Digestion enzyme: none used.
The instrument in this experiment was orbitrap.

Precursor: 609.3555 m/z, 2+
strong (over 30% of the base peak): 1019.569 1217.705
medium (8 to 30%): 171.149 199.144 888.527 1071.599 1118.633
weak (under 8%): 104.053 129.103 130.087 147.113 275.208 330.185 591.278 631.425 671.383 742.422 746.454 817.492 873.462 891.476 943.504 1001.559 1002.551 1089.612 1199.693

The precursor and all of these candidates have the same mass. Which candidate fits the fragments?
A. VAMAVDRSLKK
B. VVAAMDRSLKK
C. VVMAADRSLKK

Answer: C, VVMAADRSLKK.

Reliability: 99%
Fragment annotation:
- 147.113: y1 +K
- 275.208: y2 +K
- 631.425: y5 +RSL
- 746.454: y6 +D
- 817.492: y7 +A
- 888.527: y8 +A
- 1019.569: y9 +M
- 1118.633: y10 +V
- 199.144: b2 +VV
- 330.185: b3 +M
- 943.504: b9
- 1071.599: b10 +K
- 129.103: y1-H2O
- 130.087: y1-NH3
- 1001.559: y9-H2O
- 1002.551: y9-NH3
- 171.149: a2
- 1217.705: prec
- 104.053: immonium M